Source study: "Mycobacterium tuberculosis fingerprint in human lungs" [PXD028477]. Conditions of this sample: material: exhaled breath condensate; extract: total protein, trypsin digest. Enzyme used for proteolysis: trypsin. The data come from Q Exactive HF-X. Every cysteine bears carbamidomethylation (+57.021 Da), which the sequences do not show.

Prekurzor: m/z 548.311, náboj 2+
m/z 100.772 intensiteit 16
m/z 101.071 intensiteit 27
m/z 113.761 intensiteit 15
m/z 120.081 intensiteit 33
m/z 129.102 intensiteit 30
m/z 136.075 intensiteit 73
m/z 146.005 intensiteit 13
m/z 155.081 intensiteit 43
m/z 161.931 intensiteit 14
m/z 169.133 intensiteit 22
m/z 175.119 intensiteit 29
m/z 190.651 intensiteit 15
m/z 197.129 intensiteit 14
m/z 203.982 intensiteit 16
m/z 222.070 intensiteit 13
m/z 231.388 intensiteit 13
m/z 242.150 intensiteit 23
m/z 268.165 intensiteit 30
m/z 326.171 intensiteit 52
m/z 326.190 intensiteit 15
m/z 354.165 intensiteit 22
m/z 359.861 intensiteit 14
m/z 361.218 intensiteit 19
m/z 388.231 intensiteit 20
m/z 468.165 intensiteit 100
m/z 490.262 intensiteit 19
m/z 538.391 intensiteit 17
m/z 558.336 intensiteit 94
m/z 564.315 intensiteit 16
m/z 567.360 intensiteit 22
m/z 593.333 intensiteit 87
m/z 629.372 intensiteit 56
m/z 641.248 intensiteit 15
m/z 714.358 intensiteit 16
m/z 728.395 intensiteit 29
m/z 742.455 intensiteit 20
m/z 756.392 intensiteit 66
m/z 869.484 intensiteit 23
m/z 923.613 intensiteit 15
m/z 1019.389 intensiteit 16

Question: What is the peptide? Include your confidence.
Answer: {"[Gln->pyro-Glu]-QEILAGIGGVR": 0.99}

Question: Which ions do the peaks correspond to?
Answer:
mz,ion
175.119,y(1) +R
388.231,y(4) +GGV
558.336,y(6) +GI
629.372,y(7) +A
742.455,y(8) +L
354.165,b(3) +[Gln->pyro-Glu]-QEI
326.171,a(3)
242.150,internal LAG
101.071,Imm-Q